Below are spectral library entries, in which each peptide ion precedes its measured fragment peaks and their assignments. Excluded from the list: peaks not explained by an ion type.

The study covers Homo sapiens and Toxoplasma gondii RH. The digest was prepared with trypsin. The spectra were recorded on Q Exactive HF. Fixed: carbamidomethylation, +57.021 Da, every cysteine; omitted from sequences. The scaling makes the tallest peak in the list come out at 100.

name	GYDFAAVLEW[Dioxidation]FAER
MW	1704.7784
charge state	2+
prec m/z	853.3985
M/Z	rel_int	annotation
120.0812	2	imm. F
175.1194	2	y(1)
193.0978	3	a(2)
219.1136	2	internal-FA
221.0928	2	b(2)
334.1406	2	internal-DFA
336.1194	6	b(3)
461.2016	2	internal-LEW[Dioxidation]
504.2574	2	y(4)-H2O
522.2684	4	y(4)
608.2704	2	internal-LEW[Dioxidation]F
625.2594	2	b(6)
723.3101	15	y(5)-NH3
740.3328	14	y(5)
869.3768	26	y(6)
982.4629	84	y(7)
1081.5292	68	y(8)
1135.5421	3	y(9)-NH3
1152.5706	100	y(9)
1223.6031	57	y(10)
1370.6682	13	y(11)
Posterior probability: 0.90